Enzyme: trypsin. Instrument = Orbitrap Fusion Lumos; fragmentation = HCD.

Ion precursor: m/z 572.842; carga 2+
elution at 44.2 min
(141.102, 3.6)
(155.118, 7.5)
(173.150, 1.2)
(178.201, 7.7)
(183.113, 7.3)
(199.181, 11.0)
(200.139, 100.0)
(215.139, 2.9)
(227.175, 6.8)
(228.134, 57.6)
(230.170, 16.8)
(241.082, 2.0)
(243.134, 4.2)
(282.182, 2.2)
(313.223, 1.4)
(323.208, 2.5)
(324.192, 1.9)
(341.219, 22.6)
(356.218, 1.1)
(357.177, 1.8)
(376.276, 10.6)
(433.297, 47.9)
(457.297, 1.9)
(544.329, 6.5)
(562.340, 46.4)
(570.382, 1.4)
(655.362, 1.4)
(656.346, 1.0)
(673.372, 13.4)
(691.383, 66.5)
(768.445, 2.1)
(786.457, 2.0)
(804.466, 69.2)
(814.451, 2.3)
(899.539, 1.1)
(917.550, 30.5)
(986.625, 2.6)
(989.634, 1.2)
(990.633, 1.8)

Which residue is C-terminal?
Lysine, symbol K.

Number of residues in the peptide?
8 residues long.

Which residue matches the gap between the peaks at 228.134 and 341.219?
The two peaks differ by 113.085; this matches leucine or isoleucine (L/I), residue mass 113.084.

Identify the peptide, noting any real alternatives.
NIILEEGK(+229.16) - secure

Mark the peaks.
376.28 -> y1; 433.30 -> y2; 562.34 -> y3; 691.38 -> y4; 804.47 -> y5; 917.55 -> y6; 228.13 -> b2; 341.22 -> b3; 544.33 -> y3-H2O; 673.37 -> y4-H2O; 786.46 -> y5-H2O; 899.54 -> y6-H2O; 323.21 -> b3-H2O; 324.19 -> b3-NH3; 200.14 -> a2; 313.22 -> a3; 199.18 -> internal II-CO; 215.14 -> internal LE-CO; 227.18 -> internal II; 243.13 -> internal LE; 356.22 -> internal ILE; 230.17 -> cleaved tag

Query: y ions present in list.
y1, y2, y3, y4, y5 and y6.

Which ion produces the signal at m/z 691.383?
m/z 691.383 is identified as y4, representing the last 4 residues (EEGK), charge 1+.

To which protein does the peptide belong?
Cofilin-1 (Cfl1, P18760), residues 46 to 53.